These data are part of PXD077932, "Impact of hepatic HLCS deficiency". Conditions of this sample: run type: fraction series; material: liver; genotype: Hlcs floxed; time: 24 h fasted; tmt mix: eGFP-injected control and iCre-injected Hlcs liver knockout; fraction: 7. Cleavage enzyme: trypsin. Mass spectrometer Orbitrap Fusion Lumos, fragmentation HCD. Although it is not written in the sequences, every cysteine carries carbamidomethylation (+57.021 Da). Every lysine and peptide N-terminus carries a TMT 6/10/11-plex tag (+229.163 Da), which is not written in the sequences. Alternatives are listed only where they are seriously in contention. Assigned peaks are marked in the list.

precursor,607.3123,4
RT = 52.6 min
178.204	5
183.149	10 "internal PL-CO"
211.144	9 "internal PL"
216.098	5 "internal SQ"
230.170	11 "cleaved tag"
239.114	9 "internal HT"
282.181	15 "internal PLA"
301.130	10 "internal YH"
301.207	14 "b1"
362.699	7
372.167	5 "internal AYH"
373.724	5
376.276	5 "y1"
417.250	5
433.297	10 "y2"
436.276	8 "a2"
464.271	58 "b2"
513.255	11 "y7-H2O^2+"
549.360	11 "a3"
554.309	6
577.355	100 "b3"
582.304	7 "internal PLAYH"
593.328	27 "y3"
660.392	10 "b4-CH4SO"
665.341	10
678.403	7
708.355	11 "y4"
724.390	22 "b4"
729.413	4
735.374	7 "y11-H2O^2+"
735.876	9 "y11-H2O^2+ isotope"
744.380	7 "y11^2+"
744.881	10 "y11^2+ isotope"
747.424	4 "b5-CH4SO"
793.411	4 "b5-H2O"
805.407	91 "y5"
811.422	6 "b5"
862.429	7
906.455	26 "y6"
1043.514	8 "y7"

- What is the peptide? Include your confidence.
  #1 AYLM(ox)SQPLAYHTPDCGK (confidence 0.99)

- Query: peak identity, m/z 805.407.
  Identity of m/z 805.407: y5 - the last 5 residues (PDCGK), charge 1+.

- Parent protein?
  Betaine--homocysteine S-methyltransferase 1 (Bhmt, O35490), residues 242 to 258.